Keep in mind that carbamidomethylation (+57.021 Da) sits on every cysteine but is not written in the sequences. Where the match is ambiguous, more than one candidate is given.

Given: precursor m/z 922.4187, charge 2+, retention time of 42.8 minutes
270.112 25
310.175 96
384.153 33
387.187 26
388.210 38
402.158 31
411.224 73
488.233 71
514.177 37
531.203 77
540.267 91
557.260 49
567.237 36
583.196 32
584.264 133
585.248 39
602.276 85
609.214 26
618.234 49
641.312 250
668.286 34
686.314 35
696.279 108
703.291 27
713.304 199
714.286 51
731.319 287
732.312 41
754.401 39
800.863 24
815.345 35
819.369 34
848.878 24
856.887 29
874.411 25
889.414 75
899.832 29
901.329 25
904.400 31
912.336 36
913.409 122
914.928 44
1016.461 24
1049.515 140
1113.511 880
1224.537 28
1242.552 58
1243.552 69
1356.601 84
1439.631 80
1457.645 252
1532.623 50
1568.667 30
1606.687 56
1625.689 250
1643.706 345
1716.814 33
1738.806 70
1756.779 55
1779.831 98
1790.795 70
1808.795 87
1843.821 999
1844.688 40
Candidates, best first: {"SIGETNEPM(ox)DITETYK": "confident, 99%"}
Monoisotopic mass: 1842.8193 Da; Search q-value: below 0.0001; Observed mass: 1842.823 Da
Peaks accounted for:
| m/z | ion |
|---|---|
| 310.175 | y2 |
| 411.224 | y3 |
| 540.267 | y4 |
| 641.312 | y5 |
| 754.401 | y6 |
| 1016.461 | y8 |
| 1113.511 | y9 |
| 557.260 | y9++ |
| 1242.552 | y10 |
| 1356.601 | y11 |
| 1457.645 | y12 |
| 1643.706 | y14 |
| 1756.779 | y15 |
| 387.187 | b4 |
| 488.233 | b5 |
| 602.276 | b6 |
| 731.319 | b7 |
| 1049.515 | y9-CH4SO |
| 1224.537 | y10-H2O |
| 1439.631 | y12-H2O |
| 1568.667 | y13-H2O |
| 1625.689 | y14-H2O |
| 584.264 | b6-H2O |
| 585.248 | b6-NH3 |
| 713.304 | b7-H2O |
| 714.286 | b7-NH3 |
| 913.409 | prec-H2O++ |
| 1843.821 | prec |
| 402.158 | int(GETN) |
| 703.291 | int(PM(ox)DITE) |
| 1243.552 | y10 iso1 |

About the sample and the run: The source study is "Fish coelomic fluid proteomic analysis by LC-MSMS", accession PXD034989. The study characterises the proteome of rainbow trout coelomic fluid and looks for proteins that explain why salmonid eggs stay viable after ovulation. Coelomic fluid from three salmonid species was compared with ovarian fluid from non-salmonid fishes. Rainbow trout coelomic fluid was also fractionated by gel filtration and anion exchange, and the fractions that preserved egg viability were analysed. The digesting enzyme was trypsin. MS instrument: timsTOF Pro.